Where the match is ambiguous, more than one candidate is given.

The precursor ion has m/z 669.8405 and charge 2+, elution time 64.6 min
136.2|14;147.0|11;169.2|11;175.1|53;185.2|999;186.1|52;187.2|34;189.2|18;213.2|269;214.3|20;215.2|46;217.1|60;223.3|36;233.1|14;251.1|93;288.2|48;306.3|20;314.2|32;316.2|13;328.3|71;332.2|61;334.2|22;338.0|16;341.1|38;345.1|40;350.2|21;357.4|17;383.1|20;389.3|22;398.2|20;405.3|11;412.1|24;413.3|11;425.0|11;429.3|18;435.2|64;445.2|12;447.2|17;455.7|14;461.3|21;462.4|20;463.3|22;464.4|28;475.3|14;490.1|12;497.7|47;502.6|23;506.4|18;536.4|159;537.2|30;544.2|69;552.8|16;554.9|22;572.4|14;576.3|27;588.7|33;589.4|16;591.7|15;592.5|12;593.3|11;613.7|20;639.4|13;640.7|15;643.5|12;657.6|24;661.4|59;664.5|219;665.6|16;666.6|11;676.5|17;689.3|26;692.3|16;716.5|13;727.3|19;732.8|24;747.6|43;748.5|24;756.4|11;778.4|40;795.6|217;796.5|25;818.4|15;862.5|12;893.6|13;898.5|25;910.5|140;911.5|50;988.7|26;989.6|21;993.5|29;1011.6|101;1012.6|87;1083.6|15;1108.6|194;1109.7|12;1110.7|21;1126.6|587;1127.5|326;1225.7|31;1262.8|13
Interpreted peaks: 175.1 = y(1); 288.2 = y(2); 435.2 = y(3); 536.4 = y(4); 664.5 = y(5); 795.6 = y(6); 398.2 = y(6)^2+; 910.5 = y(7); 1011.6 = y(8); 1126.6 = y(9); 1225.7 = y(10); 213.2 = b(2); 328.3 = b(3); 544.2 = b(5); 778.4 = y(6)-NH3; 993.5 = y(8)-H2O; 1108.6 = y(9)-H2O; 185.2 = a(2); 537.2 = y(4) M+1; 665.6 = y(5) M+1; 796.5 = y(6) M+1; 911.5 = y(7) M+1; 1109.7 = y(9)-H2O M+1; 1127.5 = y(9) M+1
Best match: LVDTDMQTFIR
Confidence: 99%
Chemical formula: C58H95N15O19S; Calculated mass: 1337.6649 Da; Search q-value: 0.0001; Protein: 30S ribosomal protein S1 (rpsA, A0A1S1P200); Protein's organism: Methylorubrum extorquens

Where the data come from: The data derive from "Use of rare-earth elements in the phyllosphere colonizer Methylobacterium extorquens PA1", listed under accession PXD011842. Organism(s): Methylorubrum extorquens PA1. The proteins were cleaved with trypsin. Precursors were fragmented using HCD; instrument: Orbitrap Fusion. Fragments were measured at unit resolution, so match them within 0.5 m/z.